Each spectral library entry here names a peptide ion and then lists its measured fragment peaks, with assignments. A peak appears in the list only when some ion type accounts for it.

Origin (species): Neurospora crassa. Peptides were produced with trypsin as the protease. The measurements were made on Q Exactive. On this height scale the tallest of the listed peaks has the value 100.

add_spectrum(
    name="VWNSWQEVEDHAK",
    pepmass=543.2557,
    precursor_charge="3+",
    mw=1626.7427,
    masses=[101.072, 102.056, 110.072, 129.103, 130.087, 147.113, 159.092, 258.162, 286.157, 355.209, 388.161, 470.238, 599.279, 698.348, 827.387, 938.423],
    heights=[33, 15, 47, 59, 28, 43, 100, 34, 29, 28, 17, 20, 25, 25, 30, 23],
    ion=["immonium Q", "immonium E", "immonium H", "y1-H2O", "y1-NH3", "y1", "immonium W", "a2", "b2", "y3", "WNS internal", "y4", "y5", "y6", "y7", "y8-NH3"]
)
Estimated confidence: 99%

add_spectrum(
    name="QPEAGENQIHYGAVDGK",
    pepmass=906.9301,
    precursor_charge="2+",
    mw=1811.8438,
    masses=[102.056, 110.072, 129.103, 147.113, 186.124, 204.135, 208.108, 209.093, 319.162, 338.135, 409.174, 418.231, 466.192, 543.754, 546.290, 653.798, 709.359, 836.354, 837.339, 846.413, 897.926, 898.418, 949.444, 950.432, 959.491],
    heights=[43, 53, 48, 21, 10, 100, 45, 42, 81, 84, 32, 21, 33, 30, 62, 29, 60, 29, 26, 46, 33, 40, 43, 10, 20],
    ion=["immonium E", "immonium H", "y1-H2O", "y1", "y2-H2O", "y2", "b2-H2O", "b2-NH3", "y3", "b3-NH3", "b4-NH3", "y4", "b5-NH3", "b10-H2O^2", "y6", "b12-H2O^2", "y7", "b8-H2O", "b8-NH3", "y8", "prec-H2O^2", "prec-NH3^2", "b9-H2O", "b9-NH3", "y9"]
)
Estimated confidence: 99%

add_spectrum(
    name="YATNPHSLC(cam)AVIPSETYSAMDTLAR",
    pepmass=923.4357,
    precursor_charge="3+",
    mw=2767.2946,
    masses=[110.072, 136.076, 175.120, 296.125, 314.135, 415.186, 460.289, 575.316, 706.362, 777.390, 864.424, 866.416, 1027.492, 1115.500, 1128.536, 1214.566, 1327.660, 1344.604, 1441.668],
    heights=[22, 100, 43, 40, 27, 26, 70, 25, 27, 40, 79, 23, 52, 51, 42, 57, 32, 24, 81],
    ion=["immonium H", "immonium Y", "y1", "PSE-H2O internal", "PSE internal", "PSET internal", "y4", "y5", "y6", "y7", "y8", "b8-H2O", "y9", "b10", "y10", "b11", "b12", "y12", "y13"]
)
Estimated confidence: 99%